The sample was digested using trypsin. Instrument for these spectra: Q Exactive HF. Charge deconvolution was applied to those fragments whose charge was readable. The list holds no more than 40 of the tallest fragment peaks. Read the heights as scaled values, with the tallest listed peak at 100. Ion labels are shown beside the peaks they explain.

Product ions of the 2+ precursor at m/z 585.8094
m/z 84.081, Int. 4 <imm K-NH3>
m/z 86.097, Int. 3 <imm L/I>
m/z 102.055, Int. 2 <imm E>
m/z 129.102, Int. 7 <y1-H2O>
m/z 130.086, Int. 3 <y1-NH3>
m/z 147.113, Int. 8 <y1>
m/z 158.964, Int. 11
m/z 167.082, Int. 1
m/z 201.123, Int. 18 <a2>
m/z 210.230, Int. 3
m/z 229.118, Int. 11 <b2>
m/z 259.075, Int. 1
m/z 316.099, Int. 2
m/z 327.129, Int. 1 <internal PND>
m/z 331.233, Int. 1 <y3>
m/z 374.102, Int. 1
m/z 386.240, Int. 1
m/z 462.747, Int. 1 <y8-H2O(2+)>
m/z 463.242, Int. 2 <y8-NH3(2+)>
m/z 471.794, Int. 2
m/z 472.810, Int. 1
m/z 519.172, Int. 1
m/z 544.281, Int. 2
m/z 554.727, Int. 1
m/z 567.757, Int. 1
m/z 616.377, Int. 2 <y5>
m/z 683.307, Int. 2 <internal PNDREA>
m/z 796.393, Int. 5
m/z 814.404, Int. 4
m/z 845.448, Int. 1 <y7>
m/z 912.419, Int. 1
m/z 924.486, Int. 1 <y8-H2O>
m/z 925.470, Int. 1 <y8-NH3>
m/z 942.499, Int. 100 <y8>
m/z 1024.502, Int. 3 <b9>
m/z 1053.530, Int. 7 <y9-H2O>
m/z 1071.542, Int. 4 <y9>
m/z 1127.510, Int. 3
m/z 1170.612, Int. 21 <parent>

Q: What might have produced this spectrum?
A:
1. VEPNDREALK, probability 0.99

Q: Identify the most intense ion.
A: Ion: y8. m/z: 942.499. Corresponds to the last 8 residues (PNDREALK), charge 1+.

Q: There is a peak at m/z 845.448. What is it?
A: For m/z 845.448, the assignment is y7: the last 7 residues (NDREALK), charge 1+.

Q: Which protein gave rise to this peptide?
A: Thermosome subunit (ths, A0A2K5AQY0), residues 146 to 155.

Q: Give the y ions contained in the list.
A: y1, y3, y5, y7, y8 and y9.